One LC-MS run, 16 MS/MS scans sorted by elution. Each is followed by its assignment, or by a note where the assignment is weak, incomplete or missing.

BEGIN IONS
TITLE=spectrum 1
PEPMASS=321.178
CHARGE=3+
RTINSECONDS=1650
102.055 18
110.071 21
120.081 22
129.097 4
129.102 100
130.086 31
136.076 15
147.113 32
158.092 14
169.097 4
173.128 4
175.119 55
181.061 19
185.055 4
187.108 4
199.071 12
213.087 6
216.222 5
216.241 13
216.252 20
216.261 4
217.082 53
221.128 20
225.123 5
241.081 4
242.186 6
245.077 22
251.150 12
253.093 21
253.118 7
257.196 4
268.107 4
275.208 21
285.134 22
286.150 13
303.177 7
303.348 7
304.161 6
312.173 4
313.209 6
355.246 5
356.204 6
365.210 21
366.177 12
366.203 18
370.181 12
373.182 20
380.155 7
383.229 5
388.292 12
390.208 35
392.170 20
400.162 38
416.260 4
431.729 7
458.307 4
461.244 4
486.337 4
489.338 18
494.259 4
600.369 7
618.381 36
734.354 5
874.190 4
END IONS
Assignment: VDEETLKK (secure, 98%)
Elemental formula: C41H72N10O16 | Calculated mass: 960.5128 Da
Identified fragments:
- y1-H2O, 129.102
- y5, 618.381
- y1, 147.113
- y1-NH3, 130.086
- y6-H2O²⁺, 365.210
- y2, 275.208
- y4, 489.338
- imm(E), 102.055
- y3, 388.292
- y5-H2O, 600.369
- y7²⁺, 431.729
- y2-H2O, 257.196
- a2, 187.108

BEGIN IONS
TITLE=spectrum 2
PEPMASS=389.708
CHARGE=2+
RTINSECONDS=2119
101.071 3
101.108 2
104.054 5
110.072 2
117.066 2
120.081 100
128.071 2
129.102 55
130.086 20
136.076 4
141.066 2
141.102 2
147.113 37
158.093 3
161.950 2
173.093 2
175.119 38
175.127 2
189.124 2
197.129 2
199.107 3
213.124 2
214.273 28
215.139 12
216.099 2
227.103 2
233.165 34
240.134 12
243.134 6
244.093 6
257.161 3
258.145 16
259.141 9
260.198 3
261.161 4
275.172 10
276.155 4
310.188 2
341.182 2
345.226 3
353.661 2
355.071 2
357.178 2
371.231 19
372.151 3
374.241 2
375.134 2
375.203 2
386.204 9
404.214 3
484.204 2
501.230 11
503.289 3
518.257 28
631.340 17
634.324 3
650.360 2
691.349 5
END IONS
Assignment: no peptide assigned

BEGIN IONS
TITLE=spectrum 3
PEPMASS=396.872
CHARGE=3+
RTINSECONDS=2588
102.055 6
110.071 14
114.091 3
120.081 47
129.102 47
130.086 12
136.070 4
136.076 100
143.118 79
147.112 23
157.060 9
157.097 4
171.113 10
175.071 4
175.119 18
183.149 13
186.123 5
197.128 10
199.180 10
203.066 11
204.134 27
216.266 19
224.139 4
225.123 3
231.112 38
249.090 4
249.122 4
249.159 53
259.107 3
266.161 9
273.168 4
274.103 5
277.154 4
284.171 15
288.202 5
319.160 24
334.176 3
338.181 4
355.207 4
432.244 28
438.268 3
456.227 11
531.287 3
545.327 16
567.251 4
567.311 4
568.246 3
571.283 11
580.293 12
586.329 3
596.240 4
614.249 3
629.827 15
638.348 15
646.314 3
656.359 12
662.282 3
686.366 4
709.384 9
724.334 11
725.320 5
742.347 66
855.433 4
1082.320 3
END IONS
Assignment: GIYIGNSEAHK (secure, 98%)
Elemental formula: C52H81N15O17 | Calculated mass: 1187.5935 Da
Identified fragments:
- imm(Y), 136.076
- a2, 143.118
- y7, 742.347
- y1-H2O, 129.102
- y1, 147.112
- y2, 284.171
- imm(H), 110.071
- y1-NH3, 130.086
- y5, 571.283
- y7-H2O, 724.334
- b2, 171.113
- y2-H2O, 266.161
- imm(E), 102.055
- y7-NH3, 725.320
- y3, 355.207
- y3-NH3, 338.181
- y8, 855.433
- b3, 334.176

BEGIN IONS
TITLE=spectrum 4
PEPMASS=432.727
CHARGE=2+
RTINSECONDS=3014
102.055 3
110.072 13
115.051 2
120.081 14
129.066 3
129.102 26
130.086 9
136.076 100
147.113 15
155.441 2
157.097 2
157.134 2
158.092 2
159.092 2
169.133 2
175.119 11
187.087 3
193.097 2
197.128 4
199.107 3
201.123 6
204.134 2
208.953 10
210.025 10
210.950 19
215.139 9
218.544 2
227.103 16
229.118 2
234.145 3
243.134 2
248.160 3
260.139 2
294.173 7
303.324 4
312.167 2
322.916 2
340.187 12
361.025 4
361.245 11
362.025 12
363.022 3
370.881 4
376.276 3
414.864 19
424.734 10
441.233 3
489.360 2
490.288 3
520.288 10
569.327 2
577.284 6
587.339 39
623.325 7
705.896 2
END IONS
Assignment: GGYPELTK (probable, 95%)
Elemental formula: C39H61N9O13 | Calculated mass: 863.4389 Da
Identified fragments:
- imm(Y), 136.076
- y5, 587.339
- y1-H2O, 129.102
- internal PE, 227.103
- y1, 147.113
- internal PEL, 340.187
- y3, 361.245
- internal LT, 215.139
- y1-NH3, 130.086
- y5²⁺, 294.173
- internal LT-H2O, 197.128
- internal PE-CO, 199.107
- y2, 248.160
- imm(E), 102.055
- y4, 490.288
- internal PELT, 441.233
- y5-H2O, 569.327
- internal EL, 243.134
- b2, 115.051

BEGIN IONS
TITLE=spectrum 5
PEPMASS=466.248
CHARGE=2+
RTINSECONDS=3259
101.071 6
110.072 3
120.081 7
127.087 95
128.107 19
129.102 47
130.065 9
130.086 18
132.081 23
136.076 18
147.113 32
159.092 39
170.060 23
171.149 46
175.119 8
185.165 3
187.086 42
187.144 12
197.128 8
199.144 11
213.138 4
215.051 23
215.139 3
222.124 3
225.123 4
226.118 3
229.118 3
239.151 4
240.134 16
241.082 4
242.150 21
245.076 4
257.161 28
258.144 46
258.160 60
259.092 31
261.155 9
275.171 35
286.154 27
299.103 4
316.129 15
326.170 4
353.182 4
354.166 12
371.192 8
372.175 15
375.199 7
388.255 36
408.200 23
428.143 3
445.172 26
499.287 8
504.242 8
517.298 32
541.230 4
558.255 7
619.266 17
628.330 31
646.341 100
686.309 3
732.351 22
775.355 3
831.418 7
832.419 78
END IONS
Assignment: VWEEIQK (secure, 98%)
Elemental formula: C43H66N10O13 | Calculated mass: 930.4811 Da
Identified fragments:
- y5, 646.341
- y6, 832.419
- a2, 258.160
- y1-H2O, 129.102
- y2-NH3, 258.144
- imm(W), 159.092
- y3, 388.255
- y2, 275.171
- y4, 517.298
- y1, 147.113
- y5-H2O, 628.330
- internal EE, 259.092
- y2-H2O, 257.161
- b2, 286.154
- internal WEE, 445.172
- y6-NH3²⁺, 408.200
- internal IQ, 242.150
- y1-NH3, 130.086
- internal WE, 316.129
- internal EEI, 372.175
- internal EEI-H2O, 354.166
- y4-H2O, 499.287
- internal EIQ, 371.192
- internal WEEI, 558.255
- imm(Q), 101.071
- internal EE-H2O, 241.082
- internal EIQ-H2O, 353.182

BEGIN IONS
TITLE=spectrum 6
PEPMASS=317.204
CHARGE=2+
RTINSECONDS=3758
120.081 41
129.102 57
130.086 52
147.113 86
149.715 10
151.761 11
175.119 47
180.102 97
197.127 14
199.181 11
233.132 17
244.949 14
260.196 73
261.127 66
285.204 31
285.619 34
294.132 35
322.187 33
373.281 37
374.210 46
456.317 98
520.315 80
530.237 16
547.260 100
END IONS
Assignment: no peptide assigned

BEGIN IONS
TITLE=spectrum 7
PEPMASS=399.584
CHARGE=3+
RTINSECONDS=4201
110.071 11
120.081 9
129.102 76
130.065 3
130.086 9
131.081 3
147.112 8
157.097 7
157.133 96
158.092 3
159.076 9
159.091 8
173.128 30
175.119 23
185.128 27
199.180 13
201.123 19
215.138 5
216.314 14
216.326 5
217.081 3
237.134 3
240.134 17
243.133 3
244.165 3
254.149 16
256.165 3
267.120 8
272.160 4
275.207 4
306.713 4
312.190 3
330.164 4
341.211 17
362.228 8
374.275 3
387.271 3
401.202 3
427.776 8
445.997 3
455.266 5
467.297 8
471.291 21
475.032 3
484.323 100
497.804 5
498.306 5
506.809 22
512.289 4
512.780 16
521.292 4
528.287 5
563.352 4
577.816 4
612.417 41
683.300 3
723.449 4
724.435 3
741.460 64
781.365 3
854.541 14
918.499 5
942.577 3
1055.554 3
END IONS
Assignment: not identified

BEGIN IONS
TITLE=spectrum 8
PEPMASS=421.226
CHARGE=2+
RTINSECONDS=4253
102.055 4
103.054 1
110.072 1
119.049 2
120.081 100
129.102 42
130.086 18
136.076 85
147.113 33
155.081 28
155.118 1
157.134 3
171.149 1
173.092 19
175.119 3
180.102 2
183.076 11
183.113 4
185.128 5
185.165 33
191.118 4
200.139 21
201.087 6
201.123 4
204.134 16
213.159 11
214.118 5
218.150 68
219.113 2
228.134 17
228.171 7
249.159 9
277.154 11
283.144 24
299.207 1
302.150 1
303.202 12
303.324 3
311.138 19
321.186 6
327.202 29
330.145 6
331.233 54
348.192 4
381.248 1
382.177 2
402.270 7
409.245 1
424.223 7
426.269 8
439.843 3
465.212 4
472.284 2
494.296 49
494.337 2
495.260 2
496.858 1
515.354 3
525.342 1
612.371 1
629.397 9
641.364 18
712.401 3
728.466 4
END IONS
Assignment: EAFYLAK (secure, 98%)
Elemental formula: C41H60N8O11 | Calculated mass: 840.4382 Da
Identified fragments:
- imm(F), 120.081
- imm(Y), 136.076
- y2, 218.150
- y3, 331.233
- y4, 494.296
- y1-H2O, 129.102
- y1, 147.113
- internal FY-CO, 283.144
- y2-H2O, 200.139
- a2, 173.092
- internal FY, 311.138
- y5, 641.364
- y1-NH3, 130.086
- internal YL, 277.154
- b2-H2O, 183.076
- internal YL-CO, 249.159
- internal FYL, 424.223
- b3-H2O, 330.145
- b2, 201.087
- y5²⁺, 321.186
- internal LA, 185.128
- a1, 102.055
- internal AF-CO, 191.118
- y2-NH3, 201.123
- y6-NH3²⁺, 348.192
- internal LA-CO, 157.134
- y6, 712.401
- internal AF, 219.113
- internal AFYL, 495.260
- internal AFY, 382.177

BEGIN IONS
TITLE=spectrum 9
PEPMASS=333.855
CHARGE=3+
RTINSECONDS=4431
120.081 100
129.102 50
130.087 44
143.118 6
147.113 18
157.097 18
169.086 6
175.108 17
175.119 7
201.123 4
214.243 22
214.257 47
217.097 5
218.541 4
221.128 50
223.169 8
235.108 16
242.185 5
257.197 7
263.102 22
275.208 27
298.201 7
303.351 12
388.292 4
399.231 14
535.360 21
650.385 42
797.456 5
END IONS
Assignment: not identified

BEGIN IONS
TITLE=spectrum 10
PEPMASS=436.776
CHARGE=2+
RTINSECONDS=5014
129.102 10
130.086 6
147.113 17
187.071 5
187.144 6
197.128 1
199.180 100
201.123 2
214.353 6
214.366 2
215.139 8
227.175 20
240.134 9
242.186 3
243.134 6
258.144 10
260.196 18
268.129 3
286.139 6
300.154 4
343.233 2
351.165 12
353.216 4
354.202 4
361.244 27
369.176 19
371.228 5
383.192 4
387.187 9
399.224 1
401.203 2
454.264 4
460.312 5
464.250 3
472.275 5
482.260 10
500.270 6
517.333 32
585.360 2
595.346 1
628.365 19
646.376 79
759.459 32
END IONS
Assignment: LLEGVTLK (secure, 99%)
Elemental formula: C40H73N9O12 | Calculated mass: 871.5379 Da
Identified fragments:
- a2, 199.180
- y6, 646.376
- y5, 517.333
- y7, 759.459
- y3, 361.244
- b2, 227.175
- y6-H2O, 628.365
- y2, 260.196
- y1, 147.113
- y1-H2O, 129.102
- internal GVT, 258.144
- internal GVT-H2O, 240.134
- internal EGVT, 387.187
- internal TL, 215.139
- internal LE, 243.134
- y1-NH3, 130.086
- internal EGV, 286.139
- internal TL-CO, 187.144
- internal EG, 187.071
- y4, 460.312
- y7-H2O²⁺, 371.228
- internal LEG, 300.154
- y2-H2O, 242.186
- internal EGV-H2O, 268.129
- y3-H2O, 343.233
- internal VT, 201.123
- internal TL-H2O, 197.128
- b6-H2O, 595.346
- internal LEGV, 399.224

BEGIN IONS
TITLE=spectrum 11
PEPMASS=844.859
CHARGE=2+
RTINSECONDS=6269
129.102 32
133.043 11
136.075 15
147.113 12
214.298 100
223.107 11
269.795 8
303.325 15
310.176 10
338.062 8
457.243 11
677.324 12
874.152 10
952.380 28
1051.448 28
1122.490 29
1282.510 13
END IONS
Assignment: GVSYC[Carbamidomethyl]AVC[Carbamidomethyl]DGYFYK (secure, 99%)
Elemental formula: C76H105N17O23S2 | Calculated mass: 1687.7011 Da
Identified fragments:
- a2, 129.102
- y9, 1122.490
- y7, 952.380
- y8, 1051.448
- imm(Y), 136.075
- y10, 1282.510
- y1, 147.113
- y5, 677.324
- y3, 457.243
- imm(C(cam)), 133.043
- y2, 310.176

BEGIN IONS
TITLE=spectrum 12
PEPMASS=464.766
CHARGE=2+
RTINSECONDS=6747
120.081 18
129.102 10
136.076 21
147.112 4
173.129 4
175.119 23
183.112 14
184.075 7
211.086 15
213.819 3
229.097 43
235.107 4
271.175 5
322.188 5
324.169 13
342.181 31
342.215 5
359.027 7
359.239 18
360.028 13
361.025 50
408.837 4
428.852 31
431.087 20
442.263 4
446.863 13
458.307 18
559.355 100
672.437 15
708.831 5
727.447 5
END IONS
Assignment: no reliable match

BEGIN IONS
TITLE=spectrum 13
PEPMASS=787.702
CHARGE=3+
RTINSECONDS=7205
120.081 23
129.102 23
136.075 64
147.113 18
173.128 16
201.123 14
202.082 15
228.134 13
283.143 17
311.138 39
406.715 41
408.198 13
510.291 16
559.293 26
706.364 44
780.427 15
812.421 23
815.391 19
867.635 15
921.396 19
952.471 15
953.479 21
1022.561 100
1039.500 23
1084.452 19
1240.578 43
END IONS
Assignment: unknown

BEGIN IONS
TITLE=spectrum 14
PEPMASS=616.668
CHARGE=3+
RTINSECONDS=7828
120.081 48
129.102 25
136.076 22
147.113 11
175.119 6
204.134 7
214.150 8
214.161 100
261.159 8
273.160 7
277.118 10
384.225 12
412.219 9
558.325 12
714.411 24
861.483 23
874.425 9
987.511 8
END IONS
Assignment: EDKPIGSFLFVGPTGVGK (probable, 90%)
Elemental formula: C86H134N20O25 | Calculated mass: 1846.9829 Da
Identified fragments:
- imm(F), 120.081
- y1-H2O, 129.102
- y8, 714.411
- y9, 861.483
- y6, 558.325
- y1, 147.113
- internal PTGVG, 412.219
- b8, 874.425
- internal FL, 261.159
- b9, 987.511
- y2, 204.134

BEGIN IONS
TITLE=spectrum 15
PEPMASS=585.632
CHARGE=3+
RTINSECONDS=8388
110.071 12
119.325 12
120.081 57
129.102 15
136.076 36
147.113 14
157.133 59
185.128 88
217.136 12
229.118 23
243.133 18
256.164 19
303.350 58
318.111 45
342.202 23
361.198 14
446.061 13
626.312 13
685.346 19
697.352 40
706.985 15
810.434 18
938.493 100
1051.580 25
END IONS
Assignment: LAAMGEMIGAIAHQWR (secure, 99%)
Elemental formula: C77H123N23O20S2 | Calculated mass: 1753.8756 Da
Identified fragments:
- y8, 938.493
- b2, 185.128
- a2, 157.133
- internal MGE, 318.111
- y5, 697.352
- y9, 1051.580
- b3, 256.164
- y6, 810.434
- y2, 361.198
- y4, 626.312
- imm(H), 110.071

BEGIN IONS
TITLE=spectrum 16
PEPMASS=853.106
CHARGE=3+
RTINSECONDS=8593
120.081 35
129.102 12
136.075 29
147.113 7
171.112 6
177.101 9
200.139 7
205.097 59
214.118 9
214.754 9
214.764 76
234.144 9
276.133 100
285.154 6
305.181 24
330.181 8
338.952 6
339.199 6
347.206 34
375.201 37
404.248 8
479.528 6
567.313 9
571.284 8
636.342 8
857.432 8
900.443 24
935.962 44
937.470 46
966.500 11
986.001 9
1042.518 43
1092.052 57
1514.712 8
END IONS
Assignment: no peptide assigned

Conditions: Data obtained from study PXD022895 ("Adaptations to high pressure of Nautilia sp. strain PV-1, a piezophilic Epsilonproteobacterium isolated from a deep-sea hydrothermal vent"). organism=Nautilia sp. PV-1. Conditions of this sample: strain: PV-1; material: cells; genome: NZ_CP026530. The digestion used trypsin. MS instrument: Q Exactive HF.